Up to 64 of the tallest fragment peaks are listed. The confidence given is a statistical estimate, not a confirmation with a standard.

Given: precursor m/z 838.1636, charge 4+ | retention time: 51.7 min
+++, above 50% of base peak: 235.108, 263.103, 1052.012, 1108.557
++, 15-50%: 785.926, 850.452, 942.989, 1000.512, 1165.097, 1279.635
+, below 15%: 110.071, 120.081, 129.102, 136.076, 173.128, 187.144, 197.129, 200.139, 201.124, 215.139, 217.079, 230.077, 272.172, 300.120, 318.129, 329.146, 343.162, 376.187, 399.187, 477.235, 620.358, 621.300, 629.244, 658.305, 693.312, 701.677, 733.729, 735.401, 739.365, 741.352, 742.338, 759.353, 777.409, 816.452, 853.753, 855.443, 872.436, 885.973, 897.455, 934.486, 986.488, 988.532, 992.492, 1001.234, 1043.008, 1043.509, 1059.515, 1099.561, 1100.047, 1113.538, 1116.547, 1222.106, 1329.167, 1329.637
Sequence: DFLTDTVDNIICDNAETTEHMRAIAGKISR (very high)
Calculated monoisotopic mass: 3348.6078 Da
Precursor error: +5.2 ppm
Residues whose order the peaks leave open: D1-F2, D5-T6, T18-E19, H20-R30
Marked peaks: 110.071 [immonium H], 120.081 [immonium F], 173.128 [internal TV-CO], 187.144 [internal LT-CO], 197.129 [internal LT-H2O], 201.124 [internal TV], 215.139 [internal LT], 230.077 [internal DN], 235.108 [a2], 263.103 [b2], 300.120 [internal TDT-H2O], 318.129 [internal TDT], 329.146 [internal VDN], 343.162 [internal DNI], 376.187 [b3], 477.235 [b4], 620.358 [y11²⁺], 693.312 [b6], 701.677 [y19³⁺], 735.401 [y13²⁺], 739.365 [y20³⁺], 777.409 [y14-NH3²⁺], 785.926 [y14²⁺], 850.452 [y15²⁺], 885.973 [y16²⁺], 934.486 [y17-NH3²⁺], 942.989 [y17²⁺], 1000.512 [y18²⁺], 1043.008 [y19-H2O²⁺], 1043.509 [y19-NH3²⁺], 1052.012 [y19²⁺], 1099.561 [y20-H2O²⁺], 1100.047 [y20-NH3²⁺], 1108.557 [y20²⁺], 1165.097 [y21²⁺], 1222.106 [y22²⁺], 1279.635 [y23²⁺], 1329.167 [y24²⁺]

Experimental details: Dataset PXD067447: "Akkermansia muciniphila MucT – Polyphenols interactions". The sample derives from Akkermansia muciniphila ATCC BAA-835. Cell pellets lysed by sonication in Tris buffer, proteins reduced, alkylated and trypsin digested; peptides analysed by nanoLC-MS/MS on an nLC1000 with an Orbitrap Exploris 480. The sample: strain: MucT (ATCC BAA-835); material: cells; medium: basal medium; treatment: vehicle control; time: 12 h. The peptides result from digestion with trypsin. For these measurements the instrument was Orbitrap Exploris 480 and fragmentation was done by HCD.